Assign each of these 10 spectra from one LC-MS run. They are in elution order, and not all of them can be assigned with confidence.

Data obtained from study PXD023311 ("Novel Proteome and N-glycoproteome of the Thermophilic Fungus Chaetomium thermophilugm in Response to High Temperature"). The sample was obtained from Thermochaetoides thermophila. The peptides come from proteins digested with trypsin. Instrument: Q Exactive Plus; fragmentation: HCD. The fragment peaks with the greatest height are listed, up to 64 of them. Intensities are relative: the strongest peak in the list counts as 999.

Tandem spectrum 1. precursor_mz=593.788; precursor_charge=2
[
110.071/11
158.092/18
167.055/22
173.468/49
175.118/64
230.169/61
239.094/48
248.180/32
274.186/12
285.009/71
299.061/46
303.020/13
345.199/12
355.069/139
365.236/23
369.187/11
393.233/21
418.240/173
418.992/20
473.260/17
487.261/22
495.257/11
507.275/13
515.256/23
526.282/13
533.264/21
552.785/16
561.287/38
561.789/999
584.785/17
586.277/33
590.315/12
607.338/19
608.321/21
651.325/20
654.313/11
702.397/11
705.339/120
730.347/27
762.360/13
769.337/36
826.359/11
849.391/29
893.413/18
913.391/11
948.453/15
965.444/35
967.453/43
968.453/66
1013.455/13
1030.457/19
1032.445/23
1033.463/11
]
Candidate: [+229.1629]-YGGM[+15.9949]N[+0.9840]GSVR, probability 99%
Modifications: a TMT 6/10/11-plex tag on the N-terminus, oxidation on M4 and deamidation on N5
Share of listed intensity explained: 65%
Neutral mass: 1185.561 Da
Identified fragments:
[
110.071/11 "unknown"
158.092/18 "y1-NH3"
167.055/22 "unknown"
173.468/49 "unknown"
175.118/64 "y1"
230.169/61 "intact tag"
239.094/48 "unknown"
248.180/32 "unknown"
274.186/12 "y2"
285.009/71 "unknown"
299.061/46 "unknown"
303.020/13 "unknown"
345.199/12 "unknown"
355.069/139 "unknown"
365.236/23 "a1"
369.187/11 "unknown"
393.233/21 "b1"
418.240/173 "y4"
418.992/20 "unknown"
473.260/17 "unknown"
487.261/22 "unknown"
495.257/11 "unknown"
507.275/13 "b3"
515.256/23 "y5-H2O"
526.282/13 "unknown"
533.264/21 "y5"
552.785/16 "unknown"
561.287/38 "unknown"
561.789/999 "prec-CH4SO 2+"
584.785/17 "prec-H2O 2+"
586.277/33 "unknown"
590.315/12 "b4-CH4SO"
607.338/19 "unknown"
608.321/21 "unknown"
651.325/20 "unknown"
654.313/11 "b4"
702.397/11 "unknown"
705.339/120 "b5-CH4SO"
730.347/27 "y8-CH4SO"
762.360/13 "b6-CH4SO"
769.337/36 "b5"
826.359/11 "b6"
849.391/29 "b7-CH4SO"
893.413/18 "unknown"
913.391/11 "b7"
948.453/15 "b8-CH4SO"
965.444/35 "unknown"
967.453/43 "unknown"
968.453/66 "unknown"
1013.455/13 "unknown"
1030.457/19 "unknown"
1032.445/23 "unknown"
1033.463/11 "unknown"
]

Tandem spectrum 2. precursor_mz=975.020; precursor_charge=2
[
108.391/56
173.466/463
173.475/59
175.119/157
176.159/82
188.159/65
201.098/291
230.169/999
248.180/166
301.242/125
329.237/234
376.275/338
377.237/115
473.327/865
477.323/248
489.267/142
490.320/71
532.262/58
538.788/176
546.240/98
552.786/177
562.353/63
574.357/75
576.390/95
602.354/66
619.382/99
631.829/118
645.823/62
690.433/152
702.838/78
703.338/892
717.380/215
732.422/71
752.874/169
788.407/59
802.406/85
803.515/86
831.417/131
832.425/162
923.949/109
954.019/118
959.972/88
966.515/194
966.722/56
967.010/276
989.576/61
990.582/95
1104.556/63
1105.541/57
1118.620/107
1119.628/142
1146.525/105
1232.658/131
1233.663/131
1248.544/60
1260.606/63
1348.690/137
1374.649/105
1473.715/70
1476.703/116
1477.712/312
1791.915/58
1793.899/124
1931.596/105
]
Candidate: [+229.1629]-VC[+57.0215]LN[+0.9840]NEGELNVTK[+229.1629], probability 98%
Modifications: a TMT 6/10/11-plex tag on the N-terminus, carbamidomethylation on C2, deamidation on N4 and a TMT 6/10/11-plex tag on K13
Share of listed intensity explained: 38%
Neutral mass: 1948.025 Da
Identified fragments:
[
108.391/56 "unknown"
173.466/463 "unknown"
173.475/59 "unknown"
175.119/157 "unknown"
176.159/82 "unknown"
188.159/65 "unknown"
201.098/291 "unknown"
230.169/999 "intact tag"
248.180/166 "unknown"
301.242/125 "a1"
329.237/234 "b1"
376.275/338 "y1"
377.237/115 "unknown"
473.327/865 "unknown"
477.323/248 "y2"
489.267/142 "b2"
490.320/71 "unknown"
532.262/58 "unknown"
538.788/176 "unknown"
546.240/98 "unknown"
552.786/177 "unknown"
562.353/63 "unknown"
574.357/75 "a3"
576.390/95 "y3"
602.354/66 "b3"
619.382/99 "unknown"
631.829/118 "unknown"
645.823/62 "unknown"
690.433/152 "y4"
702.838/78 "unknown"
703.338/892 "unknown"
717.380/215 "b4"
732.422/71 "unknown"
752.874/169 "unknown"
788.407/59 "unknown"
802.406/85 "unknown"
803.515/86 "y5"
831.417/131 "b5"
832.425/162 "unknown"
923.949/109 "unknown"
954.019/118 "unknown"
959.972/88 "unknown"
966.515/194 "prec-NH3 2+"
966.722/56 "unknown"
967.010/276 "prec-NH3 2+ M+1"
989.576/61 "y7"
990.582/95 "unknown"
1104.556/63 "unknown"
1105.541/57 "unknown"
1118.620/107 "y8"
1119.628/142 "y8 M+1"
1146.525/105 "b8"
1232.658/131 "y9"
1233.663/131 "y9 M+1"
1248.544/60 "unknown"
1260.606/63 "unknown"
1348.690/137 "unknown"
1374.649/105 "unknown"
1473.715/70 "unknown"
1476.703/116 "unknown"
1477.712/312 "unknown"
1791.915/58 "unknown"
1793.899/124 "unknown"
1931.596/105 "unknown"
]

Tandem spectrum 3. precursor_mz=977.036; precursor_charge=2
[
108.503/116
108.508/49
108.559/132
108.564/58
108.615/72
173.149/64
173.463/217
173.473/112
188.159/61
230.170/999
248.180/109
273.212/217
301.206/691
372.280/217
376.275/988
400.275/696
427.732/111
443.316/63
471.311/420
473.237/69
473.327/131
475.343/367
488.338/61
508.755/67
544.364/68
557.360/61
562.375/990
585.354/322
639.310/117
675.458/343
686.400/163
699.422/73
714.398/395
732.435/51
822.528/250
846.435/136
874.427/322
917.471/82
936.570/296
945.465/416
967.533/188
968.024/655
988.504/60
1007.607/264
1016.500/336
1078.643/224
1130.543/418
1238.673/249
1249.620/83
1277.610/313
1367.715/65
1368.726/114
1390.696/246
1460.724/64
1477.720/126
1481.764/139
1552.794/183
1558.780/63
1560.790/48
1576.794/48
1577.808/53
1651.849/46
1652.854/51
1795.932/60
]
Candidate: [+229.1629]-AVANEC[+57.0215]AANFISVK[+229.1629] via the M+1 peak, probability 99%
Modifications: a TMT 6/10/11-plex tag on the N-terminus, carbamidomethylation on C6 and a TMT 6/10/11-plex tag on K14
Share of listed intensity explained: 87%
Neutral mass: 1952.057 Da (M+1 peak)
Identified fragments:
[
108.503/116 "unknown"
108.508/49 "unknown"
108.559/132 "unknown"
108.564/58 "unknown"
108.615/72 "unknown"
173.149/64 "unknown"
173.463/217 "unknown"
173.473/112 "unknown"
188.159/61 "unknown"
230.170/999 "intact tag"
248.180/109 "unknown"
273.212/217 "a1"
301.206/691 "b1"
372.280/217 "a2"
376.275/988 "y1"
400.275/696 "b2"
427.732/111 "unknown"
443.316/63 "a3"
471.311/420 "b3"
473.237/69 "unknown"
473.327/131 "unknown"
475.343/367 "y2"
488.338/61 "unknown"
508.755/67 "unknown"
544.364/68 "y3-H2O"
557.360/61 "a4"
562.375/990 "y3"
585.354/322 "b4"
639.310/117 "unknown"
675.458/343 "y4"
686.400/163 "a5"
699.422/73 "unknown"
714.398/395 "b5"
732.435/51 "unknown"
822.528/250 "y5"
846.435/136 "a6"
874.427/322 "b6"
917.471/82 "a7"
936.570/296 "y6"
945.465/416 "b7"
967.533/188 "prec-H2O 2+"
968.024/655 "prec-NH3 2+"
988.504/60 "a8"
1007.607/264 "y7"
1016.500/336 "b8"
1078.643/224 "y8"
1130.543/418 "b9"
1238.673/249 "y9"
1249.620/83 "a10"
1277.610/313 "b10"
1367.715/65 "y10"
1368.726/114 "y10 M+1"
1390.696/246 "b11"
1460.724/64 "unknown"
1477.720/126 "b12"
1481.764/139 "y11"
1552.794/183 "y12"
1558.780/63 "b13-H2O"
1560.790/48 "unknown"
1576.794/48 "b13"
1577.808/53 "b13 M+1"
1651.849/46 "y13"
1652.854/51 "y13 M+1"
1795.932/60 "unknown"
]

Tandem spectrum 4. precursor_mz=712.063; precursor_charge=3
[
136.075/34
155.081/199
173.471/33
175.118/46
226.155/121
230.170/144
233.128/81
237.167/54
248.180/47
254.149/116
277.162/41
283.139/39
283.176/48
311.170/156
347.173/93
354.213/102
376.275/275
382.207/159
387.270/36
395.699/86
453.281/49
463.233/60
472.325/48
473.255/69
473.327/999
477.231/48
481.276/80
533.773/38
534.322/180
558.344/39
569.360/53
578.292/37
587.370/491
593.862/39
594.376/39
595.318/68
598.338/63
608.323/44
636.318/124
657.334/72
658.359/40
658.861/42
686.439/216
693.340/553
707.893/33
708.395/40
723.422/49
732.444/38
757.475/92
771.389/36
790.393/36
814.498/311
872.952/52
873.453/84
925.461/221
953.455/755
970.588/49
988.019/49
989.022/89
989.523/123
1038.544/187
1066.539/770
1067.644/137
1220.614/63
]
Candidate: [+229.1629]-ENYGPYLPGVGAVNPK[+229.1629] via the M+1 peak, probability 99%
Modifications: a TMT 6/10/11-plex tag on the N-terminus and a TMT 6/10/11-plex tag on K16
Share of listed intensity explained: 76%
Neutral mass: 2133.167 Da (M+1 peak)
Identified fragments:
[
136.075/34 "imm(Y)"
155.081/199 "internal GP"
173.471/33 "unknown"
175.118/46 "unknown"
226.155/121 "unknown"
230.170/144 "intact tag"
233.128/81 "unknown"
237.167/54 "y2 2+"
248.180/47 "unknown"
254.149/116 "internal PGV"
277.162/41 "unknown"
283.139/39 "unknown"
283.176/48 "unknown"
311.170/156 "internal VNP"
347.173/93 "unknown"
354.213/102 "unknown"
376.275/275 "y1"
382.207/159 "internal AVNP"
387.270/36 "unknown"
395.699/86 "unknown"
453.281/49 "unknown"
463.233/60 "unknown"
472.325/48 "unknown"
473.255/69 "b2"
473.327/999 "y2"
477.231/48 "unknown"
481.276/80 "internal PGVGAV"
533.773/38 "unknown"
534.322/180 "y9 2+"
558.344/39 "unknown"
569.360/53 "y3-H2O"
578.292/37 "unknown"
587.370/491 "y3"
593.862/39 "unknown"
594.376/39 "unknown"
595.318/68 "unknown"
598.338/63 "unknown"
608.323/44 "a3"
636.318/124 "b3"
657.334/72 "unknown"
658.359/40 "unknown"
658.861/42 "unknown"
686.439/216 "y4"
693.340/553 "b4"
707.893/33 "unknown"
708.395/40 "unknown"
723.422/49 "unknown"
732.444/38 "unknown"
757.475/92 "y5"
771.389/36 "unknown"
790.393/36 "b5"
814.498/311 "y6"
872.952/52 "unknown"
873.453/84 "unknown"
925.461/221 "a6"
953.455/755 "b6"
970.588/49 "y8"
988.019/49 "unknown"
989.022/89 "unknown"
989.523/123 "unknown"
1038.544/187 "a7"
1066.539/770 "b7"
1067.644/137 "y9"
1220.614/63 "b9"
]

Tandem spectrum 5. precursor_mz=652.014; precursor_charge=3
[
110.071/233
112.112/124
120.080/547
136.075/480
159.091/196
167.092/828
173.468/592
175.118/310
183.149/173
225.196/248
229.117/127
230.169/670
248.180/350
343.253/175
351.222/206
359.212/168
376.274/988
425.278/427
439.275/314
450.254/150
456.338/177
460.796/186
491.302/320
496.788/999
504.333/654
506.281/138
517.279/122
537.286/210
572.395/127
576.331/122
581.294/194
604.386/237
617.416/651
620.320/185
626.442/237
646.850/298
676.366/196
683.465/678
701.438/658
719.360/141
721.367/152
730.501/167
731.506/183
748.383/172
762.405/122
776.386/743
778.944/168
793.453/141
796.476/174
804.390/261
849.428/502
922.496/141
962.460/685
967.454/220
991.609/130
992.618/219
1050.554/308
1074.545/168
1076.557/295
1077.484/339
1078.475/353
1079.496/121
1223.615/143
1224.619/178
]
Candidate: [+229.1629]-IILGGH[+57.0215]DWGGMVAWR, probability 75%
Neutral mass: 1953.020 Da
Identified fragments:
[
110.071/233 "imm(H)"
112.112/124 "unknown"
120.080/547 "unknown"
136.075/480 "unknown"
159.091/196 "imm(W)"
167.092/828 "unknown"
173.468/592 "unknown"
175.118/310 "y1"
183.149/173 "unknown"
225.196/248 "unknown"
229.117/127 "unknown"
230.169/670 "intact tag"
248.180/350 "unknown"
343.253/175 "b1"
351.222/206 "unknown"
359.212/168 "unknown"
376.274/988 "unknown"
425.278/427 "unknown"
439.275/314 "b6 2+"
450.254/150 "unknown"
456.338/177 "b2"
460.796/186 "unknown"
491.302/320 "unknown"
496.788/999 "b7 2+"
504.333/654 "unknown"
506.281/138 "unknown"
517.279/122 "unknown"
537.286/210 "unknown"
572.395/127 "unknown"
576.331/122 "unknown"
581.294/194 "unknown"
604.386/237 "unknown"
617.416/651 "unknown"
620.320/185 "unknown"
626.442/237 "b4"
646.850/298 "b10 2+"
676.366/196 "unknown"
683.465/678 "b5"
701.438/658 "unknown"
719.360/141 "y6"
721.367/152 "unknown"
730.501/167 "unknown"
731.506/183 "unknown"
748.383/172 "unknown"
762.405/122 "unknown"
776.386/743 "y7"
778.944/168 "unknown"
793.453/141 "unknown"
796.476/174 "unknown"
804.390/261 "unknown"
849.428/502 "unknown"
922.496/141 "unknown"
962.460/685 "y8"
967.454/220 "unknown"
991.609/130 "unknown"
992.618/219 "unknown"
1050.554/308 "unknown"
1074.545/168 "unknown"
1076.557/295 "unknown"
1077.484/339 "y9"
1078.475/353 "unknown"
1079.496/121 "unknown"
1223.615/143 "unknown"
1224.619/178 "unknown"
]

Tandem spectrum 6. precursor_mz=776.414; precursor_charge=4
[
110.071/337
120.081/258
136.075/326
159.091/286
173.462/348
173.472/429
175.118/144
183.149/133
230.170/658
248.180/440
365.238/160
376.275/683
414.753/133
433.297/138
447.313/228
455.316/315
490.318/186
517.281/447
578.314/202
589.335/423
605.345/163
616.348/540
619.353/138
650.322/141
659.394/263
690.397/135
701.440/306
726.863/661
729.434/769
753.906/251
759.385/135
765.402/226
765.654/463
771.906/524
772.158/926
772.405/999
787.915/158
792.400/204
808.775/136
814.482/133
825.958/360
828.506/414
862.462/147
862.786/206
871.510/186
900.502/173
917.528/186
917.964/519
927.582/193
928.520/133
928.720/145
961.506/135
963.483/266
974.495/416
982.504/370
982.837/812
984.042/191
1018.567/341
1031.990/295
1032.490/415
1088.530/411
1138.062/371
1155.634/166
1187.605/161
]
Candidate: [+229.1629]-TADVIVVLDC[+57.0215]DVPWIHTQC[+57.0215]K[+229.1629]PR, carrying a sodium ion in place of a proton (+21.982 Da) at an undetermined site, probability 90%
Neutral mass: 3101.627 Da
Identified fragments:
[
110.071/337 "imm(H)"
120.081/258 "unknown"
136.075/326 "unknown"
159.091/286 "imm(W)"
173.462/348 "unknown"
173.472/429 "unknown"
175.118/144 "y1"
183.149/133 "unknown"
230.170/658 "intact tag"
248.180/440 "unknown"
365.238/160 "unknown"
376.275/683 "unknown"
414.753/133 "unknown"
433.297/138 "unknown"
447.313/228 "unknown"
455.316/315 "unknown"
490.318/186 "unknown"
517.281/447 "b3"
578.314/202 "y7 2+"
589.335/423 "unknown"
605.345/163 "unknown"
616.348/540 "b4"
619.353/138 "unknown"
650.322/141 "unknown"
659.394/263 "unknown"
690.397/135 "unknown"
701.440/306 "a5"
726.863/661 "unknown"
729.434/769 "b5"
753.906/251 "unknown"
759.385/135 "unknown"
765.402/226 "unknown"
765.654/463 "unknown"
771.906/524 "prec-H2O 4+"
772.158/926 "prec-NH3 4+"
772.405/999 "prec-NH3 4+ M+1"
787.915/158 "unknown"
792.400/204 "unknown"
808.775/136 "unknown"
814.482/133 "unknown"
825.958/360 "y11 2+"
828.506/414 "b6"
862.462/147 "unknown"
862.786/206 "y19 3+"
871.510/186 "unknown"
900.502/173 "y5-NH3"
917.528/186 "y5"
917.964/519 "unknown"
927.582/193 "b7"
928.520/133 "unknown"
928.720/145 "unknown"
961.506/135 "unknown"
963.483/266 "unknown"
974.495/416 "unknown"
982.504/370 "unknown"
982.837/812 "unknown"
984.042/191 "unknown"
1018.567/341 "y6"
1031.990/295 "y14 2+"
1032.490/415 "y14 2+ M+1"
1088.530/411 "y15 2+"
1138.062/371 "y16 2+"
1155.634/166 "y7"
1187.605/161 "y17 2+"
]

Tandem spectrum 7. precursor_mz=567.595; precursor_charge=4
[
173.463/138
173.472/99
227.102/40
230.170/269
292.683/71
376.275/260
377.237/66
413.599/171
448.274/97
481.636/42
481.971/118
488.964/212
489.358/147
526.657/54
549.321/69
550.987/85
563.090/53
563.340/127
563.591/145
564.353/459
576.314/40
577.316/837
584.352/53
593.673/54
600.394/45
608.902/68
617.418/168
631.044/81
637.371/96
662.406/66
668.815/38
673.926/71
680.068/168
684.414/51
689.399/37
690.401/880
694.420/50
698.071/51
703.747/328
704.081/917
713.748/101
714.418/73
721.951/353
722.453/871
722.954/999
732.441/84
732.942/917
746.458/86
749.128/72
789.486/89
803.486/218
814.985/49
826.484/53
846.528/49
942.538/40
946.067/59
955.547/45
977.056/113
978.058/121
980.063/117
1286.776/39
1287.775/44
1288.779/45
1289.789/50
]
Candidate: [+229.1629]-FAELLPEK[+229.1629]IEQIK[+229.1629] with a sodium ion in place of a proton (+21.982 Da); the site is not settled, probability 90%
Neutral mass: 2266.351 Da
Identified fragments:
[
173.463/138 "unknown"
173.472/99 "unknown"
227.102/40 "unknown"
230.170/269 "intact tag"
292.683/71 "unknown"
376.275/260 "y1"
377.237/66 "b1"
413.599/171 "unknown"
448.274/97 "b2"
481.636/42 "unknown"
481.971/118 "unknown"
488.964/212 "y8 3+"
489.358/147 "y2"
526.657/54 "y9 3+"
549.321/69 "a3"
550.987/85 "unknown"
563.090/53 "prec-H2O 4+"
563.340/127 "prec-NH3 4+"
563.591/145 "prec-NH3 4+ M+1"
564.353/459 "y10 3+"
576.314/40 "unknown"
577.316/837 "b3"
584.352/53 "unknown"
593.673/54 "unknown"
600.394/45 "y3-NH3"
608.902/68 "y6 2+"
617.418/168 "y3"
631.044/81 "y12 3+"
637.371/96 "unknown"
662.406/66 "a4"
668.815/38 "unknown"
673.926/71 "unknown"
680.068/168 "unknown"
684.414/51 "y7 2+"
689.399/37 "unknown"
690.401/880 "b4"
694.420/50 "unknown"
698.071/51 "unknown"
703.747/328 "unknown"
704.081/917 "unknown"
713.748/101 "unknown"
714.418/73 "unknown"
721.951/353 "unknown"
722.453/871 "unknown"
722.954/999 "unknown"
732.441/84 "unknown"
732.942/917 "y8 2+"
746.458/86 "y4"
749.128/72 "unknown"
789.486/89 "y9 2+"
803.486/218 "b5"
814.985/49 "unknown"
826.484/53 "unknown"
846.528/49 "unknown"
942.538/40 "unknown"
946.067/59 "y12 2+"
955.547/45 "unknown"
977.056/113 "unknown"
978.058/121 "unknown"
980.063/117 "unknown"
1286.776/39 "unknown"
1287.775/44 "unknown"
1288.779/45 "unknown"
1289.789/50 "unknown"
]

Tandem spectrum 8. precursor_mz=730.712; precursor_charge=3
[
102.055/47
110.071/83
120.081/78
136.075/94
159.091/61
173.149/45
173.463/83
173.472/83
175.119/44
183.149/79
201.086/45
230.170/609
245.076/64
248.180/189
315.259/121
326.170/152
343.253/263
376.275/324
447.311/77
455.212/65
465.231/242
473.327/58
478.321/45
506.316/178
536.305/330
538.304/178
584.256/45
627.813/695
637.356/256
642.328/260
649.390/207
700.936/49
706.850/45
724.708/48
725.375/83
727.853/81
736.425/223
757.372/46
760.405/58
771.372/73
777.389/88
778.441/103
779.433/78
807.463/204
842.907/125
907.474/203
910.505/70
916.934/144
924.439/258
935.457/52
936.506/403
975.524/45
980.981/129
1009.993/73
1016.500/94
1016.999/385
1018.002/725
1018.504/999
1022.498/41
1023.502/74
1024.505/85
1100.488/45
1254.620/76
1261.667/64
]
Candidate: [+229.1629]-LYMVAEPLDEELC[+57.0215]K[+229.1629], carrying a sodium ion in place of a proton (+21.982 Da) at an undetermined site, probability 90%
Neutral mass: 2189.114 Da
Identified fragments:
[
102.055/47 "imm(E)"
110.071/83 "unknown"
120.081/78 "unknown"
136.075/94 "imm(Y)"
159.091/61 "unknown"
173.149/45 "unknown"
173.463/83 "unknown"
173.472/83 "unknown"
175.119/44 "unknown"
183.149/79 "unknown"
201.086/45 "internal AE"
230.170/609 "intact tag"
245.076/64 "unknown"
248.180/189 "unknown"
315.259/121 "a1"
326.170/152 "internal PLD"
343.253/263 "b1"
376.275/324 "y1"
447.311/77 "unknown"
455.212/65 "internal EPLD"
465.231/242 "y5 2+"
473.327/58 "unknown"
478.321/45 "a2"
506.316/178 "b2"
536.305/330 "y2"
538.304/178 "unknown"
584.256/45 "unknown"
627.813/695 "y8 2+"
637.356/256 "b3"
642.328/260 "unknown"
649.390/207 "y3"
700.936/49 "unknown"
706.850/45 "unknown"
724.708/48 "prec-H2O 3+"
725.375/83 "unknown"
727.853/81 "y10 2+"
736.425/223 "b4"
757.372/46 "unknown"
760.405/58 "unknown"
771.372/73 "unknown"
777.389/88 "y11 2+"
778.441/103 "unknown"
779.433/78 "unknown"
807.463/204 "b5"
842.907/125 "y12 2+"
907.474/203 "unknown"
910.505/70 "unknown"
916.934/144 "unknown"
924.439/258 "y13 2+"
935.457/52 "unknown"
936.506/403 "b6"
975.524/45 "unknown"
980.981/129 "unknown"
1009.993/73 "unknown"
1016.500/94 "unknown"
1016.999/385 "unknown"
1018.002/725 "unknown"
1018.504/999 "unknown"
1022.498/41 "unknown"
1023.502/74 "unknown"
1024.505/85 "unknown"
1100.488/45 "unknown"
1254.620/76 "y8"
1261.667/64 "b9"
]

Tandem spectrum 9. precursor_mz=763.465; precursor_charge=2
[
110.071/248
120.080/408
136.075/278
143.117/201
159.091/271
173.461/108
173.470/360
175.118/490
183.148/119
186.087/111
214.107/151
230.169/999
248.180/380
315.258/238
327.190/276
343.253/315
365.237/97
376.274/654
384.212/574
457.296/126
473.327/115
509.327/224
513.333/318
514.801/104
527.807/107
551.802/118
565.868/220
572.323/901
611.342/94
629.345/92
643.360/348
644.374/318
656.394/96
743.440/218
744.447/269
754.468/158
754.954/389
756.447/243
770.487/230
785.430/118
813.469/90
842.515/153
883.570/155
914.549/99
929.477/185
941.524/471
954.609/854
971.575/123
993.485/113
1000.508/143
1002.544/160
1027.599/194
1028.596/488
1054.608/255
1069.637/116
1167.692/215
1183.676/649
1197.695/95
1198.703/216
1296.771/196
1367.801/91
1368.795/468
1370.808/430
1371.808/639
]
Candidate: [+229.1629]-INN[+0.9840]ALGQLLLAR, probability 99%
Modifications: a TMT 6/10/11-plex tag on the N-terminus and deamidation on N3
Share of listed intensity explained: 40%
Neutral mass: 1524.915 Da
Identified fragments:
[
110.071/248 "unknown"
120.080/408 "unknown"
136.075/278 "unknown"
143.117/201 "unknown"
159.091/271 "unknown"
173.461/108 "unknown"
173.470/360 "unknown"
175.118/490 "y1"
183.148/119 "unknown"
186.087/111 "unknown"
214.107/151 "unknown"
230.169/999 "intact tag"
248.180/380 "unknown"
315.258/238 "a1"
327.190/276 "unknown"
343.253/315 "b1"
365.237/97 "unknown"
376.274/654 "unknown"
384.212/574 "unknown"
457.296/126 "b2"
473.327/115 "unknown"
509.327/224 "unknown"
513.333/318 "unknown"
514.801/104 "unknown"
527.807/107 "unknown"
551.802/118 "unknown"
565.868/220 "unknown"
572.323/901 "b3"
611.342/94 "unknown"
629.345/92 "unknown"
643.360/348 "b4"
644.374/318 "unknown"
656.394/96 "unknown"
743.440/218 "unknown"
744.447/269 "unknown"
754.468/158 "unknown"
754.954/389 "prec-NH3 2+"
756.447/243 "b5"
770.487/230 "y7"
785.430/118 "unknown"
813.469/90 "b6"
842.515/153 "unknown"
883.570/155 "y8"
914.549/99 "unknown"
929.477/185 "unknown"
941.524/471 "b7"
954.609/854 "y9"
971.575/123 "unknown"
993.485/113 "unknown"
1000.508/143 "unknown"
1002.544/160 "unknown"
1027.599/194 "unknown"
1028.596/488 "unknown"
1054.608/255 "b8"
1069.637/116 "y10"
1167.692/215 "b9"
1183.676/649 "y11"
1197.695/95 "unknown"
1198.703/216 "unknown"
1296.771/196 "unknown"
1367.801/91 "unknown"
1368.795/468 "unknown"
1370.808/430 "unknown"
1371.808/639 "unknown"
]

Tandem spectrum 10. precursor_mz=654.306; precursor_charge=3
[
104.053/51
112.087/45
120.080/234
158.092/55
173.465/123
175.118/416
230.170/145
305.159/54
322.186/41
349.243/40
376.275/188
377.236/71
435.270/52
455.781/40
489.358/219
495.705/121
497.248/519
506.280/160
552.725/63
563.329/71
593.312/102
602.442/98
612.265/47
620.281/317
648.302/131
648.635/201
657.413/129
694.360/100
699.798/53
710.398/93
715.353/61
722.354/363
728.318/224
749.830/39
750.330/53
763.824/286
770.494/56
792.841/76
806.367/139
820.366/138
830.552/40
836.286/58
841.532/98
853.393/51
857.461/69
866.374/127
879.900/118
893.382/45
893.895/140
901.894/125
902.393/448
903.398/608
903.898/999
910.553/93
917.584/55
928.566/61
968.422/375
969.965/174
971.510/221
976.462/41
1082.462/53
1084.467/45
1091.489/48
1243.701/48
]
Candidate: [+229.1629]-FESEMDNFFQLFR, carrying a sodium ion in place of a proton (+21.982 Da) at an undetermined site, probability 90%
Neutral mass: 1959.896 Da
Identified fragments:
[
104.053/51 "imm(M)"
112.087/45 "imm(R-NH3)"
120.080/234 "imm(F)"
158.092/55 "y1-NH3"
173.465/123 "unknown"
175.118/416 "y1"
230.170/145 "intact tag"
305.159/54 "y2-NH3"
322.186/41 "y2"
349.243/40 "a1"
376.275/188 "unknown"
377.236/71 "b1"
435.270/52 "y3"
455.781/40 "unknown"
489.358/219 "unknown"
495.705/121 "unknown"
497.248/519 "unknown"
506.280/160 "b2"
552.725/63 "unknown"
563.329/71 "y4"
593.312/102 "b3"
602.442/98 "unknown"
612.265/47 "unknown"
620.281/317 "y9 2+"
648.302/131 "prec-H2O 3+"
648.635/201 "prec-NH3 3+"
657.413/129 "unknown"
694.360/100 "a4"
699.798/53 "unknown"
710.398/93 "y5"
715.353/61 "unknown"
722.354/363 "b4"
728.318/224 "y11 2+"
749.830/39 "unknown"
750.330/53 "unknown"
763.824/286 "unknown"
770.494/56 "unknown"
792.841/76 "y12 2+"
806.367/139 "unknown"
820.366/138 "unknown"
830.552/40 "unknown"
836.286/58 "unknown"
841.532/98 "unknown"
853.393/51 "b5"
857.461/69 "y6"
866.374/127 "unknown"
879.900/118 "unknown"
893.382/45 "unknown"
893.895/140 "unknown"
901.894/125 "unknown"
902.393/448 "unknown"
903.398/608 "unknown"
903.898/999 "unknown"
910.553/93 "unknown"
917.584/55 "unknown"
928.566/61 "unknown"
968.422/375 "unknown"
969.965/174 "unknown"
971.510/221 "y7"
976.462/41 "unknown"
1082.462/53 "unknown"
1084.467/45 "unknown"
1091.489/48 "y8-NH3"
1243.701/48 "unknown"
]